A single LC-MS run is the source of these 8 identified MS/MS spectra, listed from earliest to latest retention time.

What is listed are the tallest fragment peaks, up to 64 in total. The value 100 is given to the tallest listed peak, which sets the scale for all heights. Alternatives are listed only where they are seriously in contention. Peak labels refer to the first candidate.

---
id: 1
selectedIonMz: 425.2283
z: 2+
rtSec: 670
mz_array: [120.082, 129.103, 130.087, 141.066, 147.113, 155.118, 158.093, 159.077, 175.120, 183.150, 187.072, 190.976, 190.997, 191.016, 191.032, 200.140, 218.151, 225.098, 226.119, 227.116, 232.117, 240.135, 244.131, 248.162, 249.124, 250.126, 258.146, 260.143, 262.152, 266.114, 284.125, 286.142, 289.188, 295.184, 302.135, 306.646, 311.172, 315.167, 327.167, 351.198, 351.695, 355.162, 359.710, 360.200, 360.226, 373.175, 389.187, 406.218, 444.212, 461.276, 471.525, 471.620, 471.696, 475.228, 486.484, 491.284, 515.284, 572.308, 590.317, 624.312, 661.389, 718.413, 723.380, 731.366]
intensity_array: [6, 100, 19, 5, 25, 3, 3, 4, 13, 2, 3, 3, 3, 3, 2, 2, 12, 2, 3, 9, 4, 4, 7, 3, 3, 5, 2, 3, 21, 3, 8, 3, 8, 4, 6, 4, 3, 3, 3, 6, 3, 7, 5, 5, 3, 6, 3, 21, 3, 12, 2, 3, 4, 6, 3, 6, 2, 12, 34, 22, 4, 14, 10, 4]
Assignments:
  147.113 y1
  258.146 b2
  315.167 b3
  444.212 b4
  572.308 b5
  129.103 y1-H2O
  130.087 y1-NH3
  260.143 y2-H2O
  240.135 b2-H2O
Best hit: KEGEKMK, probability 85%
Modified residues: none | Monoisotopic mass: 848.4426 Da | Error: -0.6 ppm | Explained intensity: 33% | Source protein: Leiomodin-1 (LMOD1, P29536) | Location: 234-240

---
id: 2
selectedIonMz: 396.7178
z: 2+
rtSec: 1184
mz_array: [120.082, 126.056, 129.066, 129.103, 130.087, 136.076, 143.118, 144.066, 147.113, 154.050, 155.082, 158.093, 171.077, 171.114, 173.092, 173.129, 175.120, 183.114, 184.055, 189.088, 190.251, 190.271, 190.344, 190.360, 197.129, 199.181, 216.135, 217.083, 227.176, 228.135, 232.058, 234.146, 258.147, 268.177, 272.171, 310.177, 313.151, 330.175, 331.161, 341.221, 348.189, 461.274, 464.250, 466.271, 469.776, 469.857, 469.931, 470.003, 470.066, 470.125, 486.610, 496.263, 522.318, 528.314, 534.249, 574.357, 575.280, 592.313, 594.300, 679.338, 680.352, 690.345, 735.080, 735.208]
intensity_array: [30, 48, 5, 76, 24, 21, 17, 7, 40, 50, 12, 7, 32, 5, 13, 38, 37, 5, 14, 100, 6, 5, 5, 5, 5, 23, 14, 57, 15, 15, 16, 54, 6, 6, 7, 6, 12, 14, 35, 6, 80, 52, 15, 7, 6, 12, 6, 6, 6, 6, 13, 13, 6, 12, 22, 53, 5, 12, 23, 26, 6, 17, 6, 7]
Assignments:
  147.113 y1
  310.177 y2
  464.250 y4
  592.313 y5
  679.338 y6
  129.103 y1-H2O
  130.087 y1-NH3
  575.280 y5-NH3
  183.114 b2-H2O
  173.129 a2
  136.076 imm. Y
Best hit: ISQGPYK, probability 90%
Modified residues: none | Monoisotopic mass: 791.4178 Da | Error: +4.2 ppm | Explained intensity: 21% | Source protein: Transcription elongation factor SPT5 (SUPT5H, O00267) | Location: 712-718

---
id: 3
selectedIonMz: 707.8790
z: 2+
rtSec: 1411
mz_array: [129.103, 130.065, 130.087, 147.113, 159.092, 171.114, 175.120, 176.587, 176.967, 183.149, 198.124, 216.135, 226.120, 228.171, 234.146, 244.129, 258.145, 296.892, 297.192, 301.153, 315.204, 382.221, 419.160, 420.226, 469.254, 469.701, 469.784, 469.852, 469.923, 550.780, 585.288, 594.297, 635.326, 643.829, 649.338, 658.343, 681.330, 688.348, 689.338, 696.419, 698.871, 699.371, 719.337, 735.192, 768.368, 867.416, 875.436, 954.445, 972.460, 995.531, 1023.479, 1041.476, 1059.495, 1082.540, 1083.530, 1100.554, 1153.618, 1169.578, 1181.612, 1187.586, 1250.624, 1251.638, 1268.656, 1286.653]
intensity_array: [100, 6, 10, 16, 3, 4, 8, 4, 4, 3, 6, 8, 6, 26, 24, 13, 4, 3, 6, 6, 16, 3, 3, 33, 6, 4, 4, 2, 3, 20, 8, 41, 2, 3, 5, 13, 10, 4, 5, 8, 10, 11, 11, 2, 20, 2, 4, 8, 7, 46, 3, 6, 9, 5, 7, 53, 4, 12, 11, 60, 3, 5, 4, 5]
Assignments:
  147.113 y1
  234.146 y2
  420.226 y3
  719.337 y6
  875.436 y7
  1100.554 y9
  550.780 y9²⁺
  1187.586 y10
  594.297 y10²⁺
  658.343 y11²⁺
  228.171 b2
  315.204 b3
  696.419 b6
  995.531 b9
  1181.612 b10
  129.103 y1-H2O
  130.087 y1-NH3
  216.135 y2-H2O
  1082.540 y9-H2O
  1083.530 y9-NH3
  1169.578 y10-H2O
  585.288 y10-H2O²⁺
  649.338 y11-H2O²⁺
  297.192 b3-H2O
  1250.624 b11-H2O
  1153.618 a10
  698.871 prec-H2O²⁺
  699.371 prec-NH3²⁺
  198.124 internal-PQ-CO
  226.120 internal-PQ
  382.221 internal-PQR
  469.254 internal-SPQR
  681.330 internal-PQRPSD
  159.092 imm. W
  1251.638 b11-H2O isotope
Best hit: VKSPQRPSDWSK, probability 99%
Modified residues: none | Monoisotopic mass: 1413.7365 Da | Error: +4.9 ppm | Explained intensity: 80% | Source protein: Telomere-associated protein RIF1 (RIF1, Q5UIP0) | Location: 780-791

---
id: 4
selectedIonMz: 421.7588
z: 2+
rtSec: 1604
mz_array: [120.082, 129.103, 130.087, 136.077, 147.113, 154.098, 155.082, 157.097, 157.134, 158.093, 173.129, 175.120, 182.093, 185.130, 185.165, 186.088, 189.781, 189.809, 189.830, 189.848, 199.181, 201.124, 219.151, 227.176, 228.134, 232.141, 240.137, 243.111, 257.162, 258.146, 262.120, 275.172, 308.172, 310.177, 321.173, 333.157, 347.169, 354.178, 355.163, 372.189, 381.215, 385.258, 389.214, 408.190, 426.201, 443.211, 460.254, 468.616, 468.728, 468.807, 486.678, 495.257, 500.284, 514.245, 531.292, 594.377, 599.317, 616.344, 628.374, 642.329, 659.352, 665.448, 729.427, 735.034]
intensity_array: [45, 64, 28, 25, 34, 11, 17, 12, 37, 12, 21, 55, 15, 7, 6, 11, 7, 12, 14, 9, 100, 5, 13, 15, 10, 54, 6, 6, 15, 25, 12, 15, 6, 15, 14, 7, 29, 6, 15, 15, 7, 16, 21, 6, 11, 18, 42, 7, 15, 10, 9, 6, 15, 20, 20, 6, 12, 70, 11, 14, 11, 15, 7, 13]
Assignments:
  147.113 y1
  275.172 y2
  389.214 y3
  460.254 y4
  616.344 y6
  729.427 y7
  227.176 b2
  129.103 y1-H2O
  130.087 y1-NH3
  257.162 y2-H2O
  258.146 y2-NH3
  372.189 y3-NH3
  599.317 y6-NH3
  199.181 a2
  228.134 internal-GVA
Best hit: LIGVANQK, probability 99%
Modified residues: none | Monoisotopic mass: 841.5022 Da | Error: +1.1 ppm | Explained intensity: 39% | Source protein: HEAT repeat-containing protein 1 (HEATR1, Q9H583) | Location: 656-663

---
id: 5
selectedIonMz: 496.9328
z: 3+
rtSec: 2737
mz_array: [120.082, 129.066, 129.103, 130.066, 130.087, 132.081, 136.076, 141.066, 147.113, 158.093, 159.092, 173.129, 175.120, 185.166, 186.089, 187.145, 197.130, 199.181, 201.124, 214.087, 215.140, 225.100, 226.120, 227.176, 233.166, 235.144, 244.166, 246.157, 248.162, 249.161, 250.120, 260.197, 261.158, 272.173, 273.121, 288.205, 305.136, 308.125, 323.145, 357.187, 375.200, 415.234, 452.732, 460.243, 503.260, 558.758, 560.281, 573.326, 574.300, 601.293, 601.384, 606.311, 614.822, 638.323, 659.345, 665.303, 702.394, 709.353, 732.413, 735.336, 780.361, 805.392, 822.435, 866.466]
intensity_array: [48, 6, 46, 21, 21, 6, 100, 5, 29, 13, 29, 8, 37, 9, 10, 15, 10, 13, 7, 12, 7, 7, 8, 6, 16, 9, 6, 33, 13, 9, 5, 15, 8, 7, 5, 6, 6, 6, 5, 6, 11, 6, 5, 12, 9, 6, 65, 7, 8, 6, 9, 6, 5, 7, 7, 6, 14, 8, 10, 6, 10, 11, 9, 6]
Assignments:
  147.113 y1
  260.197 y2
  866.466 y7
  614.822 y10²⁺
  261.158 b2
  129.103 y1-H2O
  130.087 y1-NH3
  606.311 y10-NH3²⁺
  233.166 a2
  120.082 imm. F
  136.076 imm. Y
Best hit: LFM[Oxidation]SKNETYVLK, probability 90%
Modified residues: oxidation on M3 | Monoisotopic mass: 1487.7694 Da | Error: +4.8 ppm | Explained intensity: 34% | Source protein: Telomere-associated protein RIF1 (RIF1, Q5UIP0) | Location: 240-251

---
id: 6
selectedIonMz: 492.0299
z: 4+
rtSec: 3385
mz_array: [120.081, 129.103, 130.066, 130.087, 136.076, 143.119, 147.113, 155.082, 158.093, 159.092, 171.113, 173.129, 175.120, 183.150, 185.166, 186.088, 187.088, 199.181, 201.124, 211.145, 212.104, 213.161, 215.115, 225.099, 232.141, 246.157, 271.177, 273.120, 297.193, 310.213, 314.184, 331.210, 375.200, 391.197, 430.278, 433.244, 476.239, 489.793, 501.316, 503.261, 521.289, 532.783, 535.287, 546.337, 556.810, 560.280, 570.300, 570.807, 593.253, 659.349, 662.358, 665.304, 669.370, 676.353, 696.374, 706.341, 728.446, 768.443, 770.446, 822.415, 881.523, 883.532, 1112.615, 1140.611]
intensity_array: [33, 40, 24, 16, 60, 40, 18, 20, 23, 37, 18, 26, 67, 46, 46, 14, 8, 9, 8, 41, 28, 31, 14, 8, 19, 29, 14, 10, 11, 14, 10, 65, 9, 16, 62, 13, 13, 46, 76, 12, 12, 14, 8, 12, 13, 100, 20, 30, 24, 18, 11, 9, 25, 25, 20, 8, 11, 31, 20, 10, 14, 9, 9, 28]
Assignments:
  175.120 y1
  232.141 y2
  331.210 y3
  430.278 y4
  501.316 y5
  728.446 y8
  535.287 b10²⁺
  1140.611 b11
  570.807 b11²⁺
  676.353 b14²⁺
  158.093 y1-NH3
  215.115 y2-NH3
  314.184 y3-NH3
  1112.615 a11
  212.104 internal-PGG
Best hit: DSDKRPSLGLAPGGLAVVGR, probability 90%
Modified residues: none | Monoisotopic mass: 1964.0803 Da | Error: +5.2 ppm | Explained intensity: 30% | Source protein: Protein Wiz (WIZ, O95785) | Location: 1474-1493
Another precursor seems to contribute: NAHSATTWSGQYVGGAEAR, 4+, precursor 491.48. Ions: b2 186.088, y2 246.157, y3 375.200, y5 503.261, y6 560.280, y7 659.349, y8 822.415

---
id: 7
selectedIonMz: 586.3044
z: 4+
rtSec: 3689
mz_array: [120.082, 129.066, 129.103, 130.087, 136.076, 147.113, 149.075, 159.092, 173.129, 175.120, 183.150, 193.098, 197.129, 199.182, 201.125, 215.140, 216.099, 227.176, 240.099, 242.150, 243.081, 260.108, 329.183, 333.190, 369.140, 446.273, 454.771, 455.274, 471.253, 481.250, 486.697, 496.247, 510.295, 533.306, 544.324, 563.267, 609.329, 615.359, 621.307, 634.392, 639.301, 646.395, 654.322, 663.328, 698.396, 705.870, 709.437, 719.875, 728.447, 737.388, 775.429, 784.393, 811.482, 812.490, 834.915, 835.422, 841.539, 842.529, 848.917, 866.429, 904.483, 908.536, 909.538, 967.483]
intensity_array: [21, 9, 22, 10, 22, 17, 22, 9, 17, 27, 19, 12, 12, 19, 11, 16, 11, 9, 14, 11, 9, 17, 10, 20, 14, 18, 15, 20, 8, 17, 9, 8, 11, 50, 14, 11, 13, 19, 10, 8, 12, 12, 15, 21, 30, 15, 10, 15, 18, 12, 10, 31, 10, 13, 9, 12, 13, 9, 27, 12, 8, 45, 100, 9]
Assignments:
  175.120 y1
  333.190 y3
  446.273 y4
  533.306 y5
  646.395 y6
  775.429 y7
  904.483 y8
  609.329 y11²⁺
  563.267 b10²⁺
  663.328 b12²⁺
  719.875 b13²⁺
  784.393 b14²⁺
  848.917 b15²⁺
  654.322 b12-H2O²⁺
Best hit: DRGPESRPTELSLEELSISAR, probability 90%
Modified residues: none | Monoisotopic mass: 2341.1874 Da | Error: +0.5 ppm | Explained intensity: 26% | Source protein: Calcineurin-binding protein cabin-1 (CABIN1, Q9Y6J0) | Location: 1787-1807
Another precursor seems to contribute: NTLLIAGLQAR, 2+, precursor 585.36. Ions: b2 216.099, b3 329.183, y5 544.324, y6 615.359, y7 728.447

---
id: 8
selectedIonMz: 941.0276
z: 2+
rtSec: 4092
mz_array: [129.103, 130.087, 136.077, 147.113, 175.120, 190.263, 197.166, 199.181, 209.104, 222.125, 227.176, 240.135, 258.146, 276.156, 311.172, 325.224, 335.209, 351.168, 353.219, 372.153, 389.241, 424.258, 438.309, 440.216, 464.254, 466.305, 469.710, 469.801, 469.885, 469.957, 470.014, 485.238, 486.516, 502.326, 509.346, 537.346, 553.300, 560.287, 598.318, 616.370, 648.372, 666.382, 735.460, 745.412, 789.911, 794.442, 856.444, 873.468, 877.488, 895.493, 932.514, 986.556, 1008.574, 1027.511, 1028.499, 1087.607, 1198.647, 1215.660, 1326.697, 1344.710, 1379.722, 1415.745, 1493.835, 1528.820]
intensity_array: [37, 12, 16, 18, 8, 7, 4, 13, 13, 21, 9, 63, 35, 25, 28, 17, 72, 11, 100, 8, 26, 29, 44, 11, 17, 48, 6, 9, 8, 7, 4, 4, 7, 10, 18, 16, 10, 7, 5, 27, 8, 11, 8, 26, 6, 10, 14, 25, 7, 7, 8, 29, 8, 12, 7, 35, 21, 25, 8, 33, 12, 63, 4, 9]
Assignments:
  147.113 y1
  276.156 y2
  389.241 y3
  502.326 y4
  616.370 y5
  745.412 y6
  873.468 y7
  986.556 y8
  1087.607 y9
  1215.660 y10
  1344.710 y11
  1415.745 y12
  1528.820 y13
  240.135 b2
  353.219 b3
  466.305 b4
  537.346 b5
  666.382 b6
  794.442 b7
  895.493 b8
  1008.574 b9
  1379.722 b12
  129.103 y1-H2O
  130.087 y1-NH3
  258.146 y2-H2O
  856.444 y7-NH3
  1198.647 y10-NH3
  1326.697 y11-H2O
  222.125 b2-H2O
  335.209 b3-H2O
  648.372 b6-H2O
  877.488 b8-H2O
  325.224 a3
  438.309 a4
  509.346 a5
  932.514 prec-NH3²⁺
  199.181 internal-LI-CO
  227.176 internal-LI
  372.153 internal-QEN
  485.238 internal-LQEN
Best hit: [Gln->pyro-Glu]-QKLIAEQTLQENLIEK, probability 99%
Modified residues: cyclisation to pyroglutamate on the N-terminus | Monoisotopic mass: 1880.0255 Da | Error: +8.1 ppm | Explained intensity: 80% | Source protein: Telomere-associated protein RIF1 (RIF1, Q5UIP0) | Location: 1466-1481

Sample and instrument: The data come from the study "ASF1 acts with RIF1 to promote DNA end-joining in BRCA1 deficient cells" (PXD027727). Source species: Homo sapiens. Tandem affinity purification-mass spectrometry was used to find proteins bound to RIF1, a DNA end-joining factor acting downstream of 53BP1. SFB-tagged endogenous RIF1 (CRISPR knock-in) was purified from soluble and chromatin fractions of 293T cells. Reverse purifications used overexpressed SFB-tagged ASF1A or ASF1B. Experimental condition: strain: HEK293T; material: cells; genotype: SFB tag knock-in at endogenous RIF1 N-terminus; treatment: bait: SFB-RIF1; extract: chromatin fraction, tandem affinity purification. enzyme=trypsin. Fragment spectra were generated by HCD and measured on Q Exactive HF.